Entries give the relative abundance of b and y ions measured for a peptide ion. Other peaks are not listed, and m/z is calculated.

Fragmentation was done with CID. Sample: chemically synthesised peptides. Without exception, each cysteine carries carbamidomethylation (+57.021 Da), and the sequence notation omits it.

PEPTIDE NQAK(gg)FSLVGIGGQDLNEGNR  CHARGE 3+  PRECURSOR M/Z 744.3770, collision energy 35
mass 243.109, height 11, id b2
mass 289.162, height 5, id y2
mass 314.146, height 11, id b3
mass 346.183, height 21, id y3
mass 395.696, height 2, id b6++
mass 452.238, height 4, id b7++
mass 473.223, height 7, id y8++
mass 475.226, height 31, id y4
mass 501.772, height 22, id b8++
mass 530.283, height 34, id b9++
mass 556.284, height 20, id b4
mass 586.825, height 60, id b10++
mass 589.269, height 52, id y5
mass 615.297, height 96, id y12++
mass 643.846, height 11, id b12++
mass 664.831, height 17, id y13++
mass 702.353, height 27, id y6
mass 703.352, height 23, id b5
mass 707.875, height 33, id b13++
mass 721.373, height 15, id y14++
mass 764.889, height 17, id y15++
mass 790.384, height 7, id b6
mass 817.380, height 41, id y7
mass 821.931, height 27, id b15++
mass 838.424, height 13, id y16++
mass 878.952, height 26, id b16++
mass 903.468, height 16, id b7
mass 943.474, height 11, id b17++
mass 945.438, height 20, id y8
mass 959.492, height 22, id y17++
mass 971.984, height 11, id b18++
mass 995.011, height 30, id y18++
mass 1002.460, height 95, id y9
mass 1029.006, height 16, id b19++
mass 1059.040, height 2, id y19++
mass 1059.481, height 100, id y10
mass 1172.565, height 23, id y11
mass 1229.587, height 19, id y12
mass 1286.685, height 2, id b12

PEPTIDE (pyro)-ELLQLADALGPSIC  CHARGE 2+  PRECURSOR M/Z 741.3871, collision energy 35
mass 292.133, height 6, id y2
mass 338.207, height 5, id b3
mass 466.266, height 13, id b4
mass 476.217, height 38, id y4
mass 533.239, height 100, id y5
mass 579.350, height 32, id b5
mass 646.323, height 22, id y6
mass 650.387, height 34, id b6
mass 717.360, height 12, id y7
mass 765.414, height 13, id b7
mass 832.387, height 29, id y8
mass 836.451, height 59, id b8
mass 903.424, height 18, id y9
mass 949.535, height 89, id b9
mass 1006.557, height 44, id b10
mass 1016.508, height 11, id y10
mass 1144.567, height 5, id y11
mass 1190.642, height 3, id b12
mass 1303.726, height 9, id b13

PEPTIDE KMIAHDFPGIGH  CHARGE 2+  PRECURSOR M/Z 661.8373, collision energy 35
mass 213.098, height 28, id y2
mass 260.143, height 3, id b2
mass 326.182, height 7, id y3
mass 348.679, height 2, id b6++
mass 371.680, height 3, id y7++
mass 373.227, height 9, id b3
mass 383.204, height 14, id y4
mass 440.209, height 15, id y8++
mass 444.264, height 26, id b4
mass 470.739, height 3, id b8++
mass 475.728, height 11, id y9++
mass 480.257, height 100, id y5
mass 499.250, height 3, id b9++
mass 532.270, height 31, id y10++
mass 555.792, height 9, id b10++
mass 581.323, height 36, id b5
mass 584.303, height 13, id b11++
mass 597.790, height 84, id y11++
mass 627.325, height 100, id y6
mass 696.350, height 91, id b6
mass 742.352, height 40, id y7
mass 843.418, height 85, id b7
mass 879.411, height 59, id y8
mass 940.471, height 7, id b8
mass 950.448, height 46, id y9
mass 997.492, height 10, id b9
mass 1063.532, height 24, id y10
mass 1110.576, height 79, id b10
mass 1167.598, height 92, id b11
mass 1194.572, height 9, id y11